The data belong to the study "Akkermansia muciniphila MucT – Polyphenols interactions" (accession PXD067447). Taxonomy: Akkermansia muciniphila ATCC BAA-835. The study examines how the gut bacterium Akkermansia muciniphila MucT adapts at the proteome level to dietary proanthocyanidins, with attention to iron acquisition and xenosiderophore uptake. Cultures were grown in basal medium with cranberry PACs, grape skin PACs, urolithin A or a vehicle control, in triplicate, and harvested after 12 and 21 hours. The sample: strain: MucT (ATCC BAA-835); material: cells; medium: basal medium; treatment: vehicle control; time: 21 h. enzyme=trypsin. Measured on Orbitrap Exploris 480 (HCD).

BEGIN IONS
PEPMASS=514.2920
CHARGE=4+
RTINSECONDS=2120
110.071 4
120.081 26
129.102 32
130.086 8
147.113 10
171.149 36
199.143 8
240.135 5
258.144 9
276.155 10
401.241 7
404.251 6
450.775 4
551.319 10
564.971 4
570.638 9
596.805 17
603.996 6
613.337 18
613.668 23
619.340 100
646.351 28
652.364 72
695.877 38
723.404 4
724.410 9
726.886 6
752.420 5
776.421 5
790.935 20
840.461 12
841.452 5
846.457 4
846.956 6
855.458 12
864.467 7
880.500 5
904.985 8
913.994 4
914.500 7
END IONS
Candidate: VVFIIRRDFEDIFKEK
Reliability: 90%
Calculated mass: 2053.1360 Da | Error: +1.4 ppm | Intensity explained: 62% | Bonds covered: 7 of 15 | Protein: Nucleotidyl transferase domain-containing protein (Amuc_0031, B2UL89) | Order taken from the database: F3-D11
Assigned peaks: 147.113: y(1), 276.155: y(2), 404.251: y(3), 551.319: y(4), 619.340: y(14) 3+, 652.364: y(15) 3+, 199.143: b(2), 695.877: b(11) 2+, 752.420: b(12) 2+, 129.102: y(1)-H2O, 130.086: y(1)-NH3, 258.144: y(2)-H2O, 846.457: y(13)-NH3 2+, 171.149: a(2), 120.081: immonium F, 846.956: y(13)-NH3 2+ iso1